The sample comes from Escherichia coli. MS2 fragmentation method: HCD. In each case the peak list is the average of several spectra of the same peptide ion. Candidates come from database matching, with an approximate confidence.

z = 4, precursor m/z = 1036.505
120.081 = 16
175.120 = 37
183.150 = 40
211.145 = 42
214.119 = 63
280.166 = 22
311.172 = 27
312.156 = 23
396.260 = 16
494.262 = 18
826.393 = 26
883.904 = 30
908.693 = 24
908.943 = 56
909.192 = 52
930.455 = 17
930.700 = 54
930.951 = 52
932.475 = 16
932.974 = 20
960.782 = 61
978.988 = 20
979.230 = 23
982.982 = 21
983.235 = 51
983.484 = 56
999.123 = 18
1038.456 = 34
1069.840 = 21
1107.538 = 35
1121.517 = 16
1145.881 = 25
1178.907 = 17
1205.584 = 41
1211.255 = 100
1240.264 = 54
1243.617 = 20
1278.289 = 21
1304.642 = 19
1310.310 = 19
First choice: VN[Deamidated]PLSPVDLVIDHSVTVDRFGDDEAFEENVRLEMER
Confidence: probable, 90%
Mods: deamidation on N2 | Calculated mass: 4141.9903 Da | Backbone bonds with an ion: 15 of 35 | Protein's organism: Escherichia coli | Residues whose order the peaks leave open: V1-N2, V10-I11, H13-D18, R19-D22, E24-F26, E27-E35
Annotated peaks:
mz,ion
175.120,y1 +R
1304.642,y10
826.393,y13^2+ +EAF
883.904,y14^2+ +D
1121.517,y18^2+
960.782,y24^3+
999.123,y25^3+ +D
1069.840,y27^3+ +VI
1107.538,y28^3+ +L
1145.881,y29^3+ +D
1178.907,y30^3+ +V
1211.255,y31^3+ +P
1240.264,y32^3+ +S
1310.310,y34^3+ +PL
982.982,y34^4+
312.156,b3 +VN[Deamidated]P
494.262,b5-18
183.150,internal-PL-28
211.145,internal-PL
214.119,internal-NV
120.081,Imm-F
983.235,y34^4+ isotope
983.484,y34^4+ 2nd isotope